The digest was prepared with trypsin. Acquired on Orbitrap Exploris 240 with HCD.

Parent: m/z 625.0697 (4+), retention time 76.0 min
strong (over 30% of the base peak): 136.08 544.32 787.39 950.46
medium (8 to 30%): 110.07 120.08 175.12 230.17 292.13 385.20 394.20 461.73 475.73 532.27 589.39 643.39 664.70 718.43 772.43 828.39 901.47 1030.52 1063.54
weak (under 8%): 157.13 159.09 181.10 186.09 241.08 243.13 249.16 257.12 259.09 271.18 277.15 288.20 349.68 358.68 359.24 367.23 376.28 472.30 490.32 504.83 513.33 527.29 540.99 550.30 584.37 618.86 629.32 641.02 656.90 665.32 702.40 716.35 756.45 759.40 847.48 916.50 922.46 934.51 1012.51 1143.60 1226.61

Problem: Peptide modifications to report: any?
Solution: Yes, report a TMT 6/10/11-plex tag on the N-terminus.

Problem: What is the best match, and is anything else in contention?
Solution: [TMT6plex]-HFDSAYLYQIEEEVGQAIR - 0.99

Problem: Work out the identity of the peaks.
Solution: 110.07 is imm. H; 120.08 is imm. F; 136.08 is imm. Y; 175.12 is y1; 186.09 is internal-GQ; 230.17 is intact tag; 241.08 is internal-EE-H2O; 243.13 is internal-IE; 249.16 is internal-YL-CO; 257.12 is internal-GQA; 259.09 is internal-EE; 271.18 is y2-NH3; 277.15 is internal-YL; 288.20 is y2; 292.13 is internal-YQ; 349.68 is b4-H2O++; 358.68 is b4++; 359.24 is y3; 367.23 is b1; 385.20 is b5-H2O++; 394.20 is b5++; 475.73 is b6++; 527.29 is y5-NH3; 532.27 is b7++; 544.32 is y5; 629.32 is b3; 643.39 is y6; 716.35 is b4; 759.40 is a5; 772.43 is y7; 787.39 is b5; 901.47 is y8; 922.46 is a6; 950.46 is b6; 1012.51 is y9-H2O; 1030.52 is y9; 1063.54 is b7; 1143.60 is y10; 1226.61 is b8
Probably mixed in: [TMT6plex]-LFVEESIYDEFVR, charge 3, m/z 625.66; its peaks: 490.32 is b2; 550.30 is y4; 589.39 is b3; 665.32 is y5; 718.43 is b4; 828.39 is y6; 847.48 is b5; 934.51 is b6